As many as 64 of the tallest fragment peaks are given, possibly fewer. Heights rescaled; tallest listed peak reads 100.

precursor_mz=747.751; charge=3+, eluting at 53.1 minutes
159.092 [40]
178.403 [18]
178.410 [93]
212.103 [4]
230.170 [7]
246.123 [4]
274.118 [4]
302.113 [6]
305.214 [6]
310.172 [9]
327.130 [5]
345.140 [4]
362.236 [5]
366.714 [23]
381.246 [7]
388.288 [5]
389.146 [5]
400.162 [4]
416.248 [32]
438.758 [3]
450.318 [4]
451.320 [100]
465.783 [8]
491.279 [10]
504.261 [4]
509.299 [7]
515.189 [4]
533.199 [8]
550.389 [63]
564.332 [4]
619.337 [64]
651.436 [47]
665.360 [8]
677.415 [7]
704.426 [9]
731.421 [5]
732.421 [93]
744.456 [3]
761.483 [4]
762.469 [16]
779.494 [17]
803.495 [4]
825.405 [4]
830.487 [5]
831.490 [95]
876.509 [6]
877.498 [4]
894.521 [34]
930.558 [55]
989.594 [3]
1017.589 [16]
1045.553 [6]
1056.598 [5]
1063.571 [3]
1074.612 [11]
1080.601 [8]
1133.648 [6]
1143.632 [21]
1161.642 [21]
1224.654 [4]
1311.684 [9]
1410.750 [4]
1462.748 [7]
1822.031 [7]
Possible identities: {"(+304.21)-GEQLVVSGSWDQTVK(+304.21)": "99%"}
Molecular formula: C87[13C]14H163N21[15N]4O31
Calculated monoisotopic mass: 2240.2298 Da
Bonds covered: 14 of 14
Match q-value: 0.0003
From protein: Peroxisomal targeting signal 2 receptor (PEX7, O00628)
Organism: Homo sapiens
Precursor neutral mass: 2240.231 Da
Order not fixed by the main ion series: none
Fragment assignments:
159.092 [40] immonium W
178.403 [18] none
178.410 [93] none
212.103 [4] none
230.170 [7] none
246.123 [4] internal SW-CO
274.118 [4] internal SW
302.113 [6] internal WD
305.214 [6] intact tag
310.172 [9] none
327.130 [5] internal DQT-H2O
345.140 [4] internal DQT
362.236 [5] b1+
366.714 [23] none
381.246 [7] y4-H2O++
388.288 [5] none
389.146 [5] internal SWD
400.162 [4] none
416.248 [32] none
438.758 [3] y5-H2O++
450.318 [4] none
451.320 [100] y1+
465.783 [8] none
491.279 [10] b2+
504.261 [4] none
509.299 [7] none
515.189 [4] none
533.199 [8] none
550.389 [63] y2+
564.332 [4] none
619.337 [64] b3+
651.436 [47] y3+
665.360 [8] none
677.415 [7] none
704.426 [9] a4+
731.421 [5] none
732.421 [93] b4+
744.456 [3] none
761.483 [4] y4-H2O+
762.469 [16] y4-NH3+
779.494 [17] y4+
803.495 [4] a5+
825.405 [4] none
830.487 [5] none
831.490 [95] b5+
876.509 [6] y5-H2O+
877.498 [4] y5-NH3+
894.521 [34] y5+
930.558 [55] b6+
989.594 [3] a7+
1017.589 [16] b7+
1045.553 [6] none
1056.598 [5] b8-H2O+
1063.571 [3] y6-NH3+
1074.612 [11] b8+
1080.601 [8] y6+
1133.648 [6] a9+
1143.632 [21] b9-H2O+
1161.642 [21] b9+
1224.654 [4] y8+
1311.684 [9] y9+
1410.750 [4] y10+
1462.748 [7] b11+
1822.031 [7] none

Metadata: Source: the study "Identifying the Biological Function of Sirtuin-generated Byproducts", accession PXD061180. The material is from Homo sapiens. Conditions of this sample: strain: HCT116; material: cell lysate; extract: soluble fraction after 48-58 °C heat gradient; multiplexed treatments: water control, O-acetyl-ADP-ribose, ADP-ribose, nicotinamide, NAD, AMP (1 mM each). The protease here was trypsin. Fragmentation: HCD; instrument: Orbitrap Fusion Lumos.